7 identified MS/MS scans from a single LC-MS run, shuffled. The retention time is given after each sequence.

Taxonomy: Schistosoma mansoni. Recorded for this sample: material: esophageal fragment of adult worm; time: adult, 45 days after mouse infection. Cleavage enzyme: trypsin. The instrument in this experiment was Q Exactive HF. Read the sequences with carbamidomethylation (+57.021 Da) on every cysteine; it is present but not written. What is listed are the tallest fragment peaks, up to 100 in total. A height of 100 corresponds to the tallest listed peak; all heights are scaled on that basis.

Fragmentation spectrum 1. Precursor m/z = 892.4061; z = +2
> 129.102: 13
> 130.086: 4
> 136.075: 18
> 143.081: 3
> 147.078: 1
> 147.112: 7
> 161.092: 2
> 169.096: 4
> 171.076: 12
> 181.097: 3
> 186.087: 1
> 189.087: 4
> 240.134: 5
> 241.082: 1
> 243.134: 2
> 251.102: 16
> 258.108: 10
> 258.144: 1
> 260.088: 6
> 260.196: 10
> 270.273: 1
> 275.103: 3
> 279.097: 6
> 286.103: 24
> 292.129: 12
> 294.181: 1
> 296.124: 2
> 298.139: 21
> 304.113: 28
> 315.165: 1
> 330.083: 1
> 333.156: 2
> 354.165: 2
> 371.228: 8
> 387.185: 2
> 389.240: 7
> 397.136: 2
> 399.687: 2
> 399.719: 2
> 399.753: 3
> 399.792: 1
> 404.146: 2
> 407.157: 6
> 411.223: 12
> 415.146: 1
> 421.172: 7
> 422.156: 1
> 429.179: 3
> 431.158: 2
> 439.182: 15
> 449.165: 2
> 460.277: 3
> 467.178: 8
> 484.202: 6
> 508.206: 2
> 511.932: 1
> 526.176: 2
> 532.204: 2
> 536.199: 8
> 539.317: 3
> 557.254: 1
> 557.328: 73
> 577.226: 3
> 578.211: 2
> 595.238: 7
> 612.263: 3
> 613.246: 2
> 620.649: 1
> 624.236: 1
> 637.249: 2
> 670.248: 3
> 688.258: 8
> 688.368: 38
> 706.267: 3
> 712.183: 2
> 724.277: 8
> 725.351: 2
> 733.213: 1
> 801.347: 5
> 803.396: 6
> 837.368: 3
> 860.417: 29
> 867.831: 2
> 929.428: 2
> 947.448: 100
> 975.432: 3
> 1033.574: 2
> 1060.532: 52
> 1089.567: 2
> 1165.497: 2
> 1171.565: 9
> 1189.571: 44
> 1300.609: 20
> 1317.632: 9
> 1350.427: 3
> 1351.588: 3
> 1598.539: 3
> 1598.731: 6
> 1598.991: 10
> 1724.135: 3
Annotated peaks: 147.112 -> y1 +K; 260.196 -> y2 +L; 389.240 -> y3 +E; 460.277 -> y4 +A; 557.328 -> y5 +P; 688.368 -> y6 +M; 803.396 -> y7 +D; 860.417 -> y8 +G; 947.448 -> y9 +S; 1060.532 -> y10 +I; 1189.571 -> y11 +E; 1317.632 -> y12 +Q; 189.087 -> b2 +ST; 304.113 -> b3 +D; 467.178 -> b4 +Y; 595.238 -> b5 +Q; 724.277 -> b6 +E; 837.368 -> b7 +I; 129.102 -> y1-H2O; 130.086 -> y1-NH3; 371.228 -> y3-H2O; 539.317 -> y5-H2O; 1171.565 -> y11-H2O; 1300.609 -> y12-NH3; 171.076 -> b2-H2O; 286.103 -> b3-H2O; 449.165 -> b4-H2O; 577.226 -> b5-H2O; 578.211 -> b5-NH3; 706.267 -> b6-H2O; 161.092 -> a2; 439.182 -> a4; 169.096 -> internal PA; 240.134 -> internal ISG-H2O; 243.134 -> internal EI; 251.102 -> internal DY-CO; 258.108 -> internal QE; 258.144 -> internal ISG; 260.088 -> internal SGD; 279.097 -> internal DY; 292.129 -> internal YQ; 298.139 -> internal PAE; 387.185 -> internal EISG; 407.157 -> internal DYQ; 411.223 -> internal PAEL; 421.172 -> internal YQE; 429.179 -> internal MPAE; 508.206 -> internal TDYQ; 536.199 -> internal DYQE; 136.075 -> immonium Y
ID: STDYQEISGDMPAELK [high]
Recorded at 54.1 min

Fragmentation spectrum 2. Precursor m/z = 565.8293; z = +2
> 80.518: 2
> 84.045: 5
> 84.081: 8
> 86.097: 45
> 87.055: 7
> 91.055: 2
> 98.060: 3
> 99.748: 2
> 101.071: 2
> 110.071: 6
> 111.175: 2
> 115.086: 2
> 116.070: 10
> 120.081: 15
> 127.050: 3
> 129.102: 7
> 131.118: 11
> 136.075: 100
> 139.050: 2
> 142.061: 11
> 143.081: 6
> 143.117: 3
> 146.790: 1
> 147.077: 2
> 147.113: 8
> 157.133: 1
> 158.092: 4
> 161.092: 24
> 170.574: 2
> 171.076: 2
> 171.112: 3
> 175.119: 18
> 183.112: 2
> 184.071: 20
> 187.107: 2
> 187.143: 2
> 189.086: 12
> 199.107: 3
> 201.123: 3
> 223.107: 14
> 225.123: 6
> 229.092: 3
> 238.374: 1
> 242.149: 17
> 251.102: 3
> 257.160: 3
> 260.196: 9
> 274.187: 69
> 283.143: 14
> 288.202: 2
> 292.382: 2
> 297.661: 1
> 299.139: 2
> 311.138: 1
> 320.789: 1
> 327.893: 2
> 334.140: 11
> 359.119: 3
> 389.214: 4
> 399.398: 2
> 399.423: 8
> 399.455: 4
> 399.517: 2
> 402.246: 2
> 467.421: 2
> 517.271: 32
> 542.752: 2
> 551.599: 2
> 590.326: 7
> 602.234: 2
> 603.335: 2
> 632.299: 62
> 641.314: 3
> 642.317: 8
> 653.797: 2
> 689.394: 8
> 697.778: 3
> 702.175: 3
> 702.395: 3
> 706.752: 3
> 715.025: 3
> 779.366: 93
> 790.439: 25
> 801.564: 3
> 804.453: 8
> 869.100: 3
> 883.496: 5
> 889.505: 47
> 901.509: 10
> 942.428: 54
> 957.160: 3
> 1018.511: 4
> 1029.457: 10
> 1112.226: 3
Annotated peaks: 175.119 -> y1 +R; 288.202 -> y2 +I; 590.326 -> y5 +SQS; 689.394 -> y6 +V; 790.439 -> y7 +T; 889.505 -> y8 +V; 242.149 -> b2 +LQ; 158.092 -> y1-NH3; 225.123 -> b2-NH3; 84.045 -> immonium Q-NH3; 86.097 -> immonium L/I; 101.071 -> immonium Q
ID: LQVTVSQSIR [high]
Probable co-eluting peptide: TSYFDQDVR, 2+, precursor 565.76. Ions: 189.086 -> b2; 274.187 -> y2; 389.214 -> y3; 517.271 -> y4; 632.299 -> y5; 779.366 -> y6; 942.428 -> y7; 1029.457 -> y8
Recorded at 38.7 min

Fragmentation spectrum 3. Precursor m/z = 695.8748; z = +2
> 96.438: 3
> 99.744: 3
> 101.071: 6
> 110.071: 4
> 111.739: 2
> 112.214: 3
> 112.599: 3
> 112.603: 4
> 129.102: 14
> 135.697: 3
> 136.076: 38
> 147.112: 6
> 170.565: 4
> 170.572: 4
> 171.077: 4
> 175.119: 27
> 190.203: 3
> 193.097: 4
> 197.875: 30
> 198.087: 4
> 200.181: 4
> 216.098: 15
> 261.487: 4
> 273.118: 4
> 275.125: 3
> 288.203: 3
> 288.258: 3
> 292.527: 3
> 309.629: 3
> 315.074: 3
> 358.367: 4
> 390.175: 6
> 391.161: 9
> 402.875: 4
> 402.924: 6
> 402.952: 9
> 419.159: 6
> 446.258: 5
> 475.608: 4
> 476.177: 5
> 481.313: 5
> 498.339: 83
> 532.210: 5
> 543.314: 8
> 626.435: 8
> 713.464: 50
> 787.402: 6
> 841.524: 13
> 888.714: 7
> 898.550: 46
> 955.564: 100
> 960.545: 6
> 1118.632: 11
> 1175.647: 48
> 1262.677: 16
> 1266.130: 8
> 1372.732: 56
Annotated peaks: 175.119 -> y1 +R; 288.203 -> y2 +L; 498.339 -> y4 +PI; 626.435 -> y5 +K; 713.464 -> y6 +S; 841.524 -> y7 +Q; 898.550 -> y8 +G; 955.564 -> y9 +G; 1118.632 -> y10 +Y; 1175.647 -> y11 +G; 1262.677 -> y12 +S; 216.098 -> b2 +QS; 273.118 -> b3 +G; 481.313 -> y4-NH3; 198.087 -> b2-H2O; 419.159 -> b4-NH3; 476.177 -> b5-NH3; 532.210 -> b6-H2O; 101.071 -> a1; 136.076 -> immonium Y
ID: QSGYGGQSKPILR [high]
Recorded at 27.0 min

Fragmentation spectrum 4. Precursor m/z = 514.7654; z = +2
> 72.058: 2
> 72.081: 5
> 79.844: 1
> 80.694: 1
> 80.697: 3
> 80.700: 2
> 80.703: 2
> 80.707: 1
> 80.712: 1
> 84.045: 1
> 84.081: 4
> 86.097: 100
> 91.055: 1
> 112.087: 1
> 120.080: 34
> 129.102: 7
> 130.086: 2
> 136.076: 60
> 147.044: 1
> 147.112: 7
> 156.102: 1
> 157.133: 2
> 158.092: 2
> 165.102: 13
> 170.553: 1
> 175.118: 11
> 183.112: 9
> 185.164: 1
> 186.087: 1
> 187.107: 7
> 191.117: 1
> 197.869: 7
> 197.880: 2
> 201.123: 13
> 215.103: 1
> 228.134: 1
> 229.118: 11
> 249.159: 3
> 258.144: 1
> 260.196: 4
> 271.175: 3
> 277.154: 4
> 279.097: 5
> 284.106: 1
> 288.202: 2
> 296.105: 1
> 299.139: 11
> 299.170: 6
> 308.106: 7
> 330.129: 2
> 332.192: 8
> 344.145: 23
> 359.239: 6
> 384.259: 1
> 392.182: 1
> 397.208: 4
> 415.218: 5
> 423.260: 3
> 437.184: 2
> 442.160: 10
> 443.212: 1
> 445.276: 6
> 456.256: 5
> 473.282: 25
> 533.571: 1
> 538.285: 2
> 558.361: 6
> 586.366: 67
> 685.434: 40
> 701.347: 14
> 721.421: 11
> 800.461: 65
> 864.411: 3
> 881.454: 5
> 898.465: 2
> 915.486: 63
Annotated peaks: 147.112 -> y1 +K; 332.192 -> y3 +GQ; 445.276 -> y4 +L; 558.361 -> y5 +L; 721.421 -> y6 +Y; 881.454 -> y7 +C; 308.106 -> b2 +FC; 129.102 -> y1-H2O; 130.086 -> y1-NH3; 258.144 -> y2-NH3; 864.411 -> b7-H2O; 299.170 -> internal LGQ; 437.184 -> internal CYL; 84.045 -> immonium Q-NH3; 84.081 -> immonium K-NH3; 86.097 -> immonium L/I; 120.080 -> immonium F; 136.076 -> immonium Y
ID: FCYLLGQK [high]
Probable co-eluting peptide: IDDVINAIR, 2+, precursor 514.79. Ions: 175.118 -> y1; 229.118 -> b2; 288.202 -> y2; 344.145 -> b3; 359.239 -> y3; 443.212 -> b4; 473.282 -> y4; 586.366 -> y5; 685.434 -> y6; 800.461 -> y7; 915.486 -> y8
Recorded at 48.1 min

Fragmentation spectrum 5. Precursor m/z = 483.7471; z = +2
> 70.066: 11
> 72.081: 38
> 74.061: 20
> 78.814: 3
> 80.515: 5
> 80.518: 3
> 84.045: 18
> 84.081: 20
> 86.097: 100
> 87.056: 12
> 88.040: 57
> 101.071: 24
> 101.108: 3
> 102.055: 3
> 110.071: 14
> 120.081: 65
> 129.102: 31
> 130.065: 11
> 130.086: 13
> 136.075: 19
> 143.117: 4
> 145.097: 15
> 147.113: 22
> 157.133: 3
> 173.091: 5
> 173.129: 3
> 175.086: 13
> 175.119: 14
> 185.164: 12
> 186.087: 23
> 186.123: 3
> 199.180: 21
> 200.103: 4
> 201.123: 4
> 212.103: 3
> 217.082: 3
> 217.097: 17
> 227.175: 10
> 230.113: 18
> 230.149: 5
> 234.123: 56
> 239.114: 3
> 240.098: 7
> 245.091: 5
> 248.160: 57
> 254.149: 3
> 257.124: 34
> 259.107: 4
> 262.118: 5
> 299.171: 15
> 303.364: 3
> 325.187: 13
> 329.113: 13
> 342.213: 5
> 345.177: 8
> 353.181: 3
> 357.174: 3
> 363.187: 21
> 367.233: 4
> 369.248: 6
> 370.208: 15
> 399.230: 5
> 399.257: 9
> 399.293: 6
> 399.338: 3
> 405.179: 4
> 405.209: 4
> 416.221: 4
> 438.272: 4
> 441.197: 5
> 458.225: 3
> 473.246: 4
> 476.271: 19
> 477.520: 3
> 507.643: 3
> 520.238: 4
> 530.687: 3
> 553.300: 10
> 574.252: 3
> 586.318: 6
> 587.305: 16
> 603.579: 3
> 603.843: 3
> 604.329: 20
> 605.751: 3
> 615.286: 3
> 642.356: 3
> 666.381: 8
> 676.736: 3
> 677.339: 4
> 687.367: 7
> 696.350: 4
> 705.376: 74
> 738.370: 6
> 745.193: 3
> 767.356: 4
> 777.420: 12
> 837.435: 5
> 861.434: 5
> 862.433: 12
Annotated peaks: 147.113 -> y1 +K; 248.160 -> y2 +T; 363.187 -> y3 +D; 476.271 -> y4 +L; 604.329 -> y5 +Q; 705.376 -> y6 +T; 262.118 -> b2 +NF; 129.102 -> y1-H2O; 130.086 -> y1-NH3; 230.149 -> y2-H2O; 345.177 -> y3-H2O; 586.318 -> y5-H2O; 587.305 -> y5-NH3; 687.367 -> y6-H2O; 245.091 -> b2-NH3; 87.056 -> a1; 234.123 -> a2; 212.103 -> internal TQ-H2O; 217.082 -> internal DT; 230.113 -> internal TQ; 357.174 -> internal QLD; 458.225 -> internal TQLD; 74.061 -> immonium T; 84.045 -> immonium Q-NH3; 84.081 -> immonium K-NH3; 86.097 -> immonium L/I; 88.040 -> immonium D; 101.071 -> immonium Q; 101.108 -> immonium K; 120.081 -> immonium F
ID: NFTQLDTK [high]
Recorded at 32.8 min

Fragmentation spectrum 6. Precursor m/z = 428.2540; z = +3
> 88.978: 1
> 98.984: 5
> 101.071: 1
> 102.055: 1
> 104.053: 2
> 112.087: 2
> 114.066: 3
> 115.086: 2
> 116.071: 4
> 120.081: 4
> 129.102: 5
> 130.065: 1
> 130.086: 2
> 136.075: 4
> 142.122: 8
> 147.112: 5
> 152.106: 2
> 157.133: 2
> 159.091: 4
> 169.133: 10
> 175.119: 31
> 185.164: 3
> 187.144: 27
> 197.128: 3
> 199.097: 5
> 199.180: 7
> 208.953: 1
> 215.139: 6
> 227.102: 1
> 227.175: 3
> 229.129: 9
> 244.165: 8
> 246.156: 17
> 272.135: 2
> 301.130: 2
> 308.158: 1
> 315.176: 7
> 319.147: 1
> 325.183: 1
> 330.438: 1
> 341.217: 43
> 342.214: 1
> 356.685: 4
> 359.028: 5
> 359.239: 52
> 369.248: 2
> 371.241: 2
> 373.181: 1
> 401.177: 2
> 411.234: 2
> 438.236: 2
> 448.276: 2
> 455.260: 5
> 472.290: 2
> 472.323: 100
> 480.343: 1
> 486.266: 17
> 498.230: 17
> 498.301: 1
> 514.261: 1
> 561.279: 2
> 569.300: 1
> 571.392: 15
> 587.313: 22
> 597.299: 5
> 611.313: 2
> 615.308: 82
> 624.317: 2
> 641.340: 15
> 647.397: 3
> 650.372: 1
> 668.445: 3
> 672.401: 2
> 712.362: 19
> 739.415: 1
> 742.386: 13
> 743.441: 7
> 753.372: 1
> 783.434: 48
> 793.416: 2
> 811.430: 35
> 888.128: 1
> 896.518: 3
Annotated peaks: 175.119 -> y1 +R; 246.156 -> y2 +A; 359.239 -> y3 +L; 472.323 -> y4 +I; 571.392 -> y5 +V; 668.445 -> y6 +P; 215.139 -> b2 +TI; 371.241 -> b3 +R; 486.266 -> b4 +D; 615.308 -> b5 +E; 308.158 -> b5++; 712.362 -> b6 +P; 356.685 -> b6++; 811.430 -> b7 +V; 229.129 -> y2-NH3; 342.214 -> y3-NH3; 197.128 -> b2-H2O; 597.299 -> b5-H2O; 793.416 -> b7-H2O; 187.144 -> a2; 587.313 -> a5; 783.434 -> a7; 199.180 -> internal IL-CO; 227.102 -> internal EP; 227.175 -> internal IL; 272.135 -> internal RD; 401.177 -> internal RDE; 498.230 -> internal RDEP; 514.261 -> internal IRDE; 102.055 -> immonium E; 112.087 -> immonium R-NH3
ID: TIRDEPVILAR [high]
Probable co-eluting peptide: LTWNPPK, 2+, precursor 428.24. Ions: 147.112 -> y1; 244.165 -> y2; 341.217 -> y3; 455.260 -> y4; 641.340 -> y5; 742.386 -> y6
Recorded at 38.8 min

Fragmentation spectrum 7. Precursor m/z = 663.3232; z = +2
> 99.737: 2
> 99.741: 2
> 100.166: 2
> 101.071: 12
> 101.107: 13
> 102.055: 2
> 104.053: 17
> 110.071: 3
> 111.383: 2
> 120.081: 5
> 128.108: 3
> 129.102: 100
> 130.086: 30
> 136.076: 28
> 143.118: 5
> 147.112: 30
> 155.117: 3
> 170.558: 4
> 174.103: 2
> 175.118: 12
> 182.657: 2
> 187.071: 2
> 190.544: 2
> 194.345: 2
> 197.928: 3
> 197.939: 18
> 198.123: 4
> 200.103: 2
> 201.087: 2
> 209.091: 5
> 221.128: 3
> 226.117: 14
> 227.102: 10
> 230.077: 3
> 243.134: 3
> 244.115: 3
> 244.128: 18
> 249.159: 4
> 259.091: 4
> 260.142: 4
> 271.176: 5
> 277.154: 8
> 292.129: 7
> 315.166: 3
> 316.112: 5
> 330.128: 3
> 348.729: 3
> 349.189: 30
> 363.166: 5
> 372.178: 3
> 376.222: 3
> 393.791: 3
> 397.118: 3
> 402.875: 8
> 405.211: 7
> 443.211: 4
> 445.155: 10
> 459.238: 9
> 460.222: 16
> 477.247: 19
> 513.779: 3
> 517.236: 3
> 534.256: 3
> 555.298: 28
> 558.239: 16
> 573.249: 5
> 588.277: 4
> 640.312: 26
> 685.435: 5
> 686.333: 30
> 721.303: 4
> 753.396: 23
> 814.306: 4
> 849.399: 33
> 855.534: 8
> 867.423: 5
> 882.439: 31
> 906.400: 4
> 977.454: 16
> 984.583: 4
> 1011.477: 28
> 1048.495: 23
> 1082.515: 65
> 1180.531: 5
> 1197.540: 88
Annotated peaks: 147.112 -> y1 +K; 349.189 -> y3 +AM; 477.247 -> y4 +Q; 640.312 -> y5 +Y; 753.396 -> y6 +L; 882.439 -> y7 +E; 1011.477 -> y8 +E; 1082.515 -> y9 +A; 1197.540 -> y10 +D; 244.128 -> b2 +KD; 315.166 -> b3 +A; 573.249 -> b5 +EE; 686.333 -> b6 +L; 849.399 -> b7 +Y; 977.454 -> b8 +Q; 1048.495 -> b9 +A; 129.102 -> y1-H2O; 130.086 -> y1-NH3; 260.142 -> y2-H2O; 459.238 -> y4-H2O; 460.222 -> y4-NH3; 226.117 -> b2-H2O; 227.102 -> b2-NH3; 101.107 -> a1; 187.071 -> internal DA; 200.103 -> internal QA; 201.087 -> internal AE; 243.134 -> internal EL; 249.159 -> internal LY-CO; 259.091 -> internal EE; 277.154 -> internal LY; 292.129 -> internal YQ; 316.112 -> internal DAE; 330.128 -> internal AEE; 363.166 -> internal YQA; 372.178 -> internal EEL; 405.211 -> internal LYQ; 443.211 -> internal AEEL; 445.155 -> internal DAEE; 534.256 -> internal ELYQ; 101.071 -> immonium Q; 102.055 -> immonium E; 104.053 -> immonium M; 136.076 -> immonium Y
ID: KDAEELYQAMK [high]
Recorded at 37.8 min